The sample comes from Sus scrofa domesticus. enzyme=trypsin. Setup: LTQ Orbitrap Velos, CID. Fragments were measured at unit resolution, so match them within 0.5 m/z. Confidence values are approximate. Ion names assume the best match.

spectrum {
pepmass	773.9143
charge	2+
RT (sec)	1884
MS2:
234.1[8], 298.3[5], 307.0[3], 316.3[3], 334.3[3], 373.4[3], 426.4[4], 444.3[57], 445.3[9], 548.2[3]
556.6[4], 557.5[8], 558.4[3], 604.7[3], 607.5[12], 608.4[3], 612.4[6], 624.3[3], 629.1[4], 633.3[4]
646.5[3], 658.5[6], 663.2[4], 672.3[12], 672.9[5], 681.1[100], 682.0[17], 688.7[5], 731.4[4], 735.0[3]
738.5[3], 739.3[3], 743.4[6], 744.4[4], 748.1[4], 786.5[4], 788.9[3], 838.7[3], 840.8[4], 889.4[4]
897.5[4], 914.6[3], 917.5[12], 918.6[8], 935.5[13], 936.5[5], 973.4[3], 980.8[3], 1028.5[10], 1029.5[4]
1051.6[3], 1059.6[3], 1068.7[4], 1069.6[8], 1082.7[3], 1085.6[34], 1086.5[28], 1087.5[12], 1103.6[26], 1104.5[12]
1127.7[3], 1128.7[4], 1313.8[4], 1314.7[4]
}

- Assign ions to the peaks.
  y2 +SK (234.1), y4 +PI (444.3), y5 +L (557.5), y6 +T (658.5), y7 +Q (786.5), y8 +Q (914.6), y9 +N (1028.5), y10 +G (1085.6), y11++ +K (607.5), y12++ +F (681.1), y13++ +D (738.5), b6 (633.3), b8 +QQ (889.4), b10 +TL (1103.6), b12 +PI (1313.8), y4-H2O (426.4), y8-NH3 (897.5), y10-NH3 (1068.7), b3-H2O (316.3), b7-H2O (743.4), b9-NH3 (973.4), y4 isotope (445.3), y5 isotope (558.4), y9 isotope (1029.5), b10 isotope (1104.5), b12 isotope (1314.7)

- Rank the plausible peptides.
  ADFKGNQQTLPISK [99%]

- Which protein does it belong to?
  Sodium/potassium-transporting ATPase subunit alpha (ATP1A4, A0A344X2S4), residues 440 to 453.

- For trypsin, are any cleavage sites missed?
  1, C-terminal to K4.

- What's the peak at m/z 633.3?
  m/z 633.3 is due to b6, that is, the first 6 residues (ADFKGN), charge 1+.

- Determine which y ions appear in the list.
  y2, y4, y5, y6, y7, y8, y9, y10, y11, y12 and y13.